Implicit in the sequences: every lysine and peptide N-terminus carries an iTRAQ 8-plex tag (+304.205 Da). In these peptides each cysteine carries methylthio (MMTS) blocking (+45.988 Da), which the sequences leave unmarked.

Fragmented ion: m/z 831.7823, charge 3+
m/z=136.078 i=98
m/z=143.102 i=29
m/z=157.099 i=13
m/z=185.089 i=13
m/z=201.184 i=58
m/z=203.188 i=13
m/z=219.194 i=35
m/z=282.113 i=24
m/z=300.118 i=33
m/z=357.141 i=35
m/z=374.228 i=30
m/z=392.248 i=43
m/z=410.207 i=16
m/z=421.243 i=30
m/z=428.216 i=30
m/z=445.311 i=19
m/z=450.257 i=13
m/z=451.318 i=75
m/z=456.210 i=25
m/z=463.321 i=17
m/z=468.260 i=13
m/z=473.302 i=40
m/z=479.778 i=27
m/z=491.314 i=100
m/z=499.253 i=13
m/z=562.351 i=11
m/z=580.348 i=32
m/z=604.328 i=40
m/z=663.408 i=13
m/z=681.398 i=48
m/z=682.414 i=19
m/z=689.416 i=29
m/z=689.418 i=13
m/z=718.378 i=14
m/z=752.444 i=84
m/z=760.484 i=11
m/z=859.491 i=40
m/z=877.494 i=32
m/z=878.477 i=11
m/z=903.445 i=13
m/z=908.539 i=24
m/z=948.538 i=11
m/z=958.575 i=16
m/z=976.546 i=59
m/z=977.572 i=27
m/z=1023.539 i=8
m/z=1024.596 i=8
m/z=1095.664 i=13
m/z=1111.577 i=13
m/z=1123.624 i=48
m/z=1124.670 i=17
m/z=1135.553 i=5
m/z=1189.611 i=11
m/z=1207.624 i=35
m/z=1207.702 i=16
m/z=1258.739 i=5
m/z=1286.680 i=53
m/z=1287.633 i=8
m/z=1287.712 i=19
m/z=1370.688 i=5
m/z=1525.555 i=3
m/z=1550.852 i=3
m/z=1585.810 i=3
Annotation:
- b2, 491.314
- Imm-Y, 136.078
- y4, 752.444
- y1, 451.318
- b7, 976.546
- b9, 1286.680
- b8, 1123.624
- y3, 681.398
- b1, 392.248
- b2-H2O, 473.302
- y9++, 604.328
- b6-H2O, 859.491
- int PSDG, 357.141
- y9, 1207.624
- int PSD, 300.118
- b6, 877.494
- b4, 689.416
- int PSDGV, 456.210
- y6, 908.539
- a2, 463.321
- int VFY, 410.207
- y3-H2O, 663.408
- y2-H2O, 562.351
- y10, 1370.688
- b12, 1585.810
Ranked matches:
#1 SVPTSTVFYPSDGVATEK (secure)
PTMs: only the fixed ones | Calculated mass: 2492.3260 Da | Cleavages seen: 11 of 17 | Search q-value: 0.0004 | Protein's organism: Homo sapiens | Measured neutral mass: 2492.325 Da

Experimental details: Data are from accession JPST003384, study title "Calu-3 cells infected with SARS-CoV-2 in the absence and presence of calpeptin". Biological source: Homo sapiens. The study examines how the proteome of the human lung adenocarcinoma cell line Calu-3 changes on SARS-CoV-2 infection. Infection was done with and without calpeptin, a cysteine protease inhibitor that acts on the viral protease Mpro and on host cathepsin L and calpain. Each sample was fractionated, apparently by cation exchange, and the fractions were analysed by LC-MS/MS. Recorded for this sample: strain: Calu-3; material: cells. Digestion: trypsin. Data were collected on TripleTOF 5600.